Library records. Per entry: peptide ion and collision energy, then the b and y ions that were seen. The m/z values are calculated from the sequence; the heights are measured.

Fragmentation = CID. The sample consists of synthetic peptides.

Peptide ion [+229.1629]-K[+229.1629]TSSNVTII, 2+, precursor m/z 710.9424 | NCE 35
245.186 2 y2
431.774 3 b4 2+
488.795 47 b5 2+
538.329 42 b6 2+
559.345 2 y5
587.428 5 b1
588.853 100 b7 2+
645.395 64 b8 2+
688.476 9 b2
775.508 1 b3
834.457 2 y8
862.540 2 b4
976.583 6 b5
1075.651 9 b6
1176.699 5 b7

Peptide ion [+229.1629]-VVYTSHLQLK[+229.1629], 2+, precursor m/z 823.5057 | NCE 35
329.239 57 b1
376.276 68 y1
428.307 71 b2
434.284 5 y5 2+
458.758 8 b6 2+
477.800 2 y6 2+
489.360 60 y2
515.300 4 b7 2+
528.324 2 y7 2+
579.329 24 b8 2+
591.370 58 b3
609.856 9 y8 2+
617.418 79 y3
635.871 8 b9 2+
659.390 27 y9 2+
692.418 58 b4
730.502 89 y4
779.450 60 b5
867.561 61 y5
916.509 58 b6
954.593 76 y6
1029.593 59 b7
1055.641 83 y7
1157.652 57 b8
1218.704 100 y8
1270.736 49 b9
1317.773 91 y9

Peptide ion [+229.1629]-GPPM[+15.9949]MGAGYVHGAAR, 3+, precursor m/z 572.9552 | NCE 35
175.119 10 y1
256.140 23 y5 2+
287.192 17 b1
305.675 13 y6 2+
317.193 7 y3
374.215 63 y4
384.244 17 b2
387.206 13 y7 2+
415.717 37 y8 2+
451.236 20 y9 2+
479.746 33 y10 2+
481.297 10 b3
511.274 100 y5
545.267 83 y11 2+
610.342 77 y6
618.784 23 y12 2+
628.333 70 b4
667.311 7 y13 2+
672.326 50 b11 2+
700.836 7 b12 2+
715.837 7 y14 2+
736.355 40 b13 2+
759.373 13 b5
771.873 27 b14 2+
773.405 43 y7
816.395 17 b6
830.427 73 y8
887.432 17 b7
901.464 17 y9
944.453 33 b8
958.485 20 y10
1089.526 10 y11
1107.516 13 b9
1206.585 13 b10

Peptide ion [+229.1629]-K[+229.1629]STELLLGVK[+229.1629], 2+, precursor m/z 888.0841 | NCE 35
376.276 100 y1
475.344 20 y2
509.321 13 b5 2+
532.366 86 y3
551.358 8 y8 2+
565.863 19 b6 2+
587.428 43 b1
622.405 20 b7 2+
645.450 58 y4
650.916 50 b8 2+
674.460 13 b2
700.450 22 b9 2+
758.534 34 y5
775.508 15 b3
871.618 56 y6
904.550 48 b4
1000.660 18 y7
1017.634 42 b5
1101.708 18 y8
1130.719 71 b6
1188.740 49 y9
1243.803 92 b7
1300.824 39 b8
1399.892 65 b9